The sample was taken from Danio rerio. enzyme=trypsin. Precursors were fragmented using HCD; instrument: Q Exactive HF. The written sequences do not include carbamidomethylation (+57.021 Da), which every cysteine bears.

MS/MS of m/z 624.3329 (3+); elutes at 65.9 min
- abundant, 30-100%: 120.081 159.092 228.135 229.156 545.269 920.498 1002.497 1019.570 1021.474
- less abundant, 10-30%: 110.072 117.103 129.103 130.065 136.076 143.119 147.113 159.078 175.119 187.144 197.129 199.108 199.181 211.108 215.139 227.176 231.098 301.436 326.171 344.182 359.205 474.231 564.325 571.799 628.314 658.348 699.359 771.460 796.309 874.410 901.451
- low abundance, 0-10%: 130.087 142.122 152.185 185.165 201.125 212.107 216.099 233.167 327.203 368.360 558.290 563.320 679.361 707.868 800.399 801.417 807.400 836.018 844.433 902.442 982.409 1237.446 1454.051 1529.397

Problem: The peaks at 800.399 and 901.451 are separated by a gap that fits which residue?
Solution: The gap comes to 101.052. The residue that fits is threonine (T), residue mass 101.048.

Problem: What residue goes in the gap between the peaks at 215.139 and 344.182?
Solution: The peaks are 129.043 apart, matching glutamate (E) with residue mass 129.043.

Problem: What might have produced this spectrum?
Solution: ITEIIDAITTTATSHQR [firm]

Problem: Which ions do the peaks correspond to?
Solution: 110.072 is Imm-H, 175.119 is y1, 187.144 is a2, 197.129 is b2-H2O, 212.107 is y3-NH3++, 215.139 is b2, 326.171 is b3-H2O, 344.182 is b3, 558.290 is y10++, 628.314 is y5, 699.359 is y6, 707.868 is y13++, 800.399 is y7, 901.451 is y8, 1002.497 is y9

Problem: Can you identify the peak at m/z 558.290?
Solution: The annotation at m/z 558.290 is y10++, which stands for the last 10 residues (ITTTATSHQR), charge 2+.

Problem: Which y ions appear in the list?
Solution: y1, y5, y6, y7, y8, y9, y10 and y13.

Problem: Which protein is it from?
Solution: ATP-dependent 6-phosphofructokinase (pfkla, E7F9M6), residues 185 to 201.

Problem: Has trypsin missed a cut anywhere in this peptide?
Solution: It has none.